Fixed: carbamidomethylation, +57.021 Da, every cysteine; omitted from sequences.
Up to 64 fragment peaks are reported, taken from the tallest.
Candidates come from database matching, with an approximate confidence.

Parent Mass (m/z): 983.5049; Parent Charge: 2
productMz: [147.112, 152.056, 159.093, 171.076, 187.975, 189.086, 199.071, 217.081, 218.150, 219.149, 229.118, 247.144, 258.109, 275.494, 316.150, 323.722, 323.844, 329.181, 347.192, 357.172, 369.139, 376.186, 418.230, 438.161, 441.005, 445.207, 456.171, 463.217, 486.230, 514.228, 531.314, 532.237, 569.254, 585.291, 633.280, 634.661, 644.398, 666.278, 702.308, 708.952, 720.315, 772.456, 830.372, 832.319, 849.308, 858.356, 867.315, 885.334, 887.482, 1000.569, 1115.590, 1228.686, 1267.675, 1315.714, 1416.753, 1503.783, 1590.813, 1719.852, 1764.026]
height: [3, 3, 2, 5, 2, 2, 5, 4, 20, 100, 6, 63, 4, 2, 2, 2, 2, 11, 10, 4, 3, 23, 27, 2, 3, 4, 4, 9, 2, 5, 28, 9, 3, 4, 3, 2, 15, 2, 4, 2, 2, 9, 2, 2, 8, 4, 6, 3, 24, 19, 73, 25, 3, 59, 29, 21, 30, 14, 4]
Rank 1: FVESSTSIDLDQLLAEAK
Assignment confidence: very high
Modifications: none
Formula: C86H140N20O32
Monoisotopic mass: 1964.9943 Da
Bond coverage: 16 of 17
Species: Caenorhabditis elegans
Residues the ladder does not order: F1-V2
Peak assignments: 147.112 y1; 171.076 int(ST-H2O); 189.086 int(ST); 199.071 int(ES-H2O); 217.081 int(ES); 218.150 y2; 219.149 a2; 229.118 int(VE); 247.144 b2; 316.150 int(VES); 329.181 y3-H2O; 347.192 y3; 376.186 b3; 418.230 y4; 445.207 b4-H2O; 463.217 b4; 531.314 y5; 532.237 b5-H2O; 633.280 b6-H2O; 644.398 y6; 720.315 b7-H2O; 772.456 y7; 887.482 y8; 1000.569 y9; 1115.590 y10; 1228.686 y11; 1315.714 y12; 1416.753 y13; 1503.783 y14; 1590.813 y15; 1719.852 y16

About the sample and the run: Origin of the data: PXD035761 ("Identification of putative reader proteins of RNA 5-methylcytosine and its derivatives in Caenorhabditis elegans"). The sample was sourced from Caenorhabditis elegans. Sample details: material: whole worm lysate, RNA bait pulldown; time: gravid adult; medium: NGM plates with E. coli HB101. Digestion enzyme: trypsin. Which instrument? Q Exactive. Charge deconvolution was applied to those fragments whose charge was readable.